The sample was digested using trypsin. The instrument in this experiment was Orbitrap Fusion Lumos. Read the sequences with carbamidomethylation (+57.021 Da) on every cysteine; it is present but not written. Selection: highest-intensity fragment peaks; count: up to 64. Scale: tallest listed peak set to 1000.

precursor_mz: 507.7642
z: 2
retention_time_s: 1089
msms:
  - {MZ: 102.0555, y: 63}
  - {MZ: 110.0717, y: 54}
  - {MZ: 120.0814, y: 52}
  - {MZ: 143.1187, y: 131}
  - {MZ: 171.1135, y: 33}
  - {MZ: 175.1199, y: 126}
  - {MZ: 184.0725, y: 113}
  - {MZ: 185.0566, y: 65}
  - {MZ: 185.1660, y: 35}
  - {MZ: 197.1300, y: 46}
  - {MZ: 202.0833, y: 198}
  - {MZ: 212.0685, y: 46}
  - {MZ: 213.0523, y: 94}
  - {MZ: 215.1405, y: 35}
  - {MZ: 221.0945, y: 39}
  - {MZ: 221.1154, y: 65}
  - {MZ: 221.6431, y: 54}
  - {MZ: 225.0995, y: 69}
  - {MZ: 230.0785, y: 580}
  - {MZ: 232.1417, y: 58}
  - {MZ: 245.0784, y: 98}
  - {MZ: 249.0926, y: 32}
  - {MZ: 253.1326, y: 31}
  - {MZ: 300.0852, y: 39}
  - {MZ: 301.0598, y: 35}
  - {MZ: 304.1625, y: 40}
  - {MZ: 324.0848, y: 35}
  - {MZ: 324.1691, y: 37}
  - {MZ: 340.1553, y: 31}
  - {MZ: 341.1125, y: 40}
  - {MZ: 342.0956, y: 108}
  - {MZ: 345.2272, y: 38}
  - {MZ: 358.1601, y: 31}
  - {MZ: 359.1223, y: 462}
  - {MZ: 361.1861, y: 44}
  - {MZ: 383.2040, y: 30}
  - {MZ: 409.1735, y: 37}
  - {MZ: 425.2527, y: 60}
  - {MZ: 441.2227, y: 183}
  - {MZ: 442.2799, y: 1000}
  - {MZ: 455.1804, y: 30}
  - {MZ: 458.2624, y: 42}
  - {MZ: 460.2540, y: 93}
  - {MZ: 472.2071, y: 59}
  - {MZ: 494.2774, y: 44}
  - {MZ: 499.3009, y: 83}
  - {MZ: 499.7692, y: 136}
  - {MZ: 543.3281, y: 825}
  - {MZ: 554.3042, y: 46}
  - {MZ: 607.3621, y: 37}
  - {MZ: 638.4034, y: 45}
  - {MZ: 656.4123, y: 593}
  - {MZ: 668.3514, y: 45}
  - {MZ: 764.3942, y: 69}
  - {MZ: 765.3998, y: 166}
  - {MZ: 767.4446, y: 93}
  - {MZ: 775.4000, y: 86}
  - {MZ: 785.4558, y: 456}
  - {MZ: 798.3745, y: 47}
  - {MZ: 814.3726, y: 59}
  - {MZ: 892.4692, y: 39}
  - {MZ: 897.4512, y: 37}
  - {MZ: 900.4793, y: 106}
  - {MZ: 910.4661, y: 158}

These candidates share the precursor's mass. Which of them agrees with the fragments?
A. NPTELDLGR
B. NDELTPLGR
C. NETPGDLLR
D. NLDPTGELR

B (NDELTPLGR). Match counts for b and y ions: 5 for A, 12 for B, 2 for C and 2 for D.

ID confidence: 99%
Explained peaks: [(102.0555, "imm. E"), (143.1187, "int(LG-CO)"), (171.1135, "int(LG)"), (175.1199, "y1"), (197.1300, "int(LT-H2O)"), (202.0833, "a2"), (212.0685, "b2-H2O"), (213.0523, "b2-NH3"), (215.1405, "int(LT)"), (221.6431, "y4 2+"), (230.0785, "b2"), (232.1417, "y2"), (245.0784, "int(DE)"), (340.1553, "int(DEL-H2O)"), (341.1125, "b3-H2O"), (342.0956, "b3-NH3"), (345.2272, "y3"), (358.1601, "int(DEL)"), (359.1223, "b3"), (425.2527, "y4-NH3"), (442.2799, "y4"), (455.1804, "b4-NH3"), (472.2071, "b4"), (543.3281, "y5"), (638.4034, "y6-H2O"), (656.4123, "y6"), (767.4446, "y7-H2O"), (785.4558, "y7"), (900.4793, "y8")]